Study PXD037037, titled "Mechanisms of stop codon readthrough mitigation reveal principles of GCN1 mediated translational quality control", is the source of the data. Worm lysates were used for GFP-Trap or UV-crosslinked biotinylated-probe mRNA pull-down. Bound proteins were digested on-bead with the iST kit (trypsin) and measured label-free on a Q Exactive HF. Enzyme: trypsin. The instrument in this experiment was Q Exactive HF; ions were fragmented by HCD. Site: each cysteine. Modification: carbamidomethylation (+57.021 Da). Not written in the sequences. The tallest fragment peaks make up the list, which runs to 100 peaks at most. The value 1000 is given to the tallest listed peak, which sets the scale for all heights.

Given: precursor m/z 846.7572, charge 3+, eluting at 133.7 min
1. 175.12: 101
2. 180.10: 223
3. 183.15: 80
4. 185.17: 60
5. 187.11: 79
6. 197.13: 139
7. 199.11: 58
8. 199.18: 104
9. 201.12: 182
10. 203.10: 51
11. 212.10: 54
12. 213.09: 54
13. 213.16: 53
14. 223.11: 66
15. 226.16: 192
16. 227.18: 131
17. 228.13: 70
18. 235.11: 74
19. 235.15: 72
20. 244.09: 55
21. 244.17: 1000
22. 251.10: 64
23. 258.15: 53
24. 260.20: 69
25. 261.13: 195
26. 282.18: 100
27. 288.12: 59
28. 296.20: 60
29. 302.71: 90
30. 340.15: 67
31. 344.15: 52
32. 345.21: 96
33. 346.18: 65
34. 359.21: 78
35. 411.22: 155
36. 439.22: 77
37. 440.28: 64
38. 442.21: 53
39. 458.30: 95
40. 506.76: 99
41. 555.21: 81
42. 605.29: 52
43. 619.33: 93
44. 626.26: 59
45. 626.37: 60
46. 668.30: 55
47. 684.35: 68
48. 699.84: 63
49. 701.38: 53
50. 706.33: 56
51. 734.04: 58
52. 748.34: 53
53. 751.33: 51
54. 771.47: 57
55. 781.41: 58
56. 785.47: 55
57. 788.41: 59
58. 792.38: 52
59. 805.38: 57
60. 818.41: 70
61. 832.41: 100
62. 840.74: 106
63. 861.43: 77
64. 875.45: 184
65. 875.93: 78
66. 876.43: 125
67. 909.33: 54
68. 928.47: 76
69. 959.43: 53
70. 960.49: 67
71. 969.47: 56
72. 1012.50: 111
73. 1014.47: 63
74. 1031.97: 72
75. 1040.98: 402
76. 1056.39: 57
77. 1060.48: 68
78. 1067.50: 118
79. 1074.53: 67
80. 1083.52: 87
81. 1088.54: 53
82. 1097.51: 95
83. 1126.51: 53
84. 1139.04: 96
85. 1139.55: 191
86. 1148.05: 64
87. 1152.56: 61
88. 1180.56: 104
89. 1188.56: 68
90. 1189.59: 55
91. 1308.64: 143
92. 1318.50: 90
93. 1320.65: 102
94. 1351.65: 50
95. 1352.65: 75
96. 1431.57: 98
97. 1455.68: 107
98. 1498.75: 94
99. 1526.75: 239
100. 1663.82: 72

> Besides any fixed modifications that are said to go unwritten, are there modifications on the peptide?
Reportable modification: yes; cyclisation to pyroglutamate on the N-terminus.

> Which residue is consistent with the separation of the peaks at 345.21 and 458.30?
Observed 113.09, residue mass 113.08, matched to leucine or isoleucine (L/I).

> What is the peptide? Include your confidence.
(pyro)-QLDVEDVREIQFAHSSQDLTPK
Assignment confidence: 99%
Alternatives: -

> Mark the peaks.
- y2, 244.17
- y3, 345.21
- y4, 458.30
- y6, 701.38
- y7, 788.41
- y8, 875.45
- y9, 1012.50
- y9 2+, 506.76
- y10, 1083.52
- y16 2+, 928.47
- b3, 340.15
- b4, 439.22
- b9, 1067.50
- b10, 1180.56
- b11, 1308.64
- b13, 1526.75
- b14, 1663.82
- b14 2+, 832.41
- b15 2+, 875.93
- b18 2+, 1040.98
- b19 2+, 1097.51
- b20 2+, 1148.05
- y2-H2O, 226.16
- y4-H2O, 440.28
- y6-NH3, 684.35
- y14-NH3 2+, 792.38
- b18-H2O 2+, 1031.97
- b20-H2O 2+, 1139.04
- b20-NH3 2+, 1139.55
- a2, 197.13
- a4, 411.22
- a13, 1498.75
- prec-H2O 3+, 840.74
- internal TP, 199.11
- internal QD, 244.09
- b15 2+ M+1, 876.43

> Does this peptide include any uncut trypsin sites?
1 missed, following R8.